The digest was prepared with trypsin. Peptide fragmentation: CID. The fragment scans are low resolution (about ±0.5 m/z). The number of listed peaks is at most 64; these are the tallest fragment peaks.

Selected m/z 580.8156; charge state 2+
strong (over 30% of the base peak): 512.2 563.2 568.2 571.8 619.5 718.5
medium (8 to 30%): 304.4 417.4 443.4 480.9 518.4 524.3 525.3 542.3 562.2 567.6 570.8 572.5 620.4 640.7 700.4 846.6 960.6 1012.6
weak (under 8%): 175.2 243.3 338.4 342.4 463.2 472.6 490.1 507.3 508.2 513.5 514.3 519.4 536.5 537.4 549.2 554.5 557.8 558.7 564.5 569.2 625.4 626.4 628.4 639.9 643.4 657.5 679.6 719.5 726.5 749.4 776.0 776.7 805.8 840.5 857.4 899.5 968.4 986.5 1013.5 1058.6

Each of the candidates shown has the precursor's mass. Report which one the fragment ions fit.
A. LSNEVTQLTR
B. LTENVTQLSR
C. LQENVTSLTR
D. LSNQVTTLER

Select D (LSNQVTTLER). Tally of matched b and y ions: 6 for A, 5 for B, 4 for C and 15 for D.

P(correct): 0.99
Fragment assignments:
175.2	y1
304.4	y2
417.4	y3
443.4	b4
480.9	y8++
518.4	y4
519.4	y4 M+1
524.3	b5-H2O or y9++
542.3	b5
571.8	precursor-H2O++
619.5	y5
620.4	y5 M+1
625.4	b6-H2O
643.4	b6
700.4	y6-H2O
718.5	y6
719.5	y6 M+1
726.5	b7-H2O
840.5	b8-NH3
846.6	y7
857.4	b8
960.6	y8
986.5	b9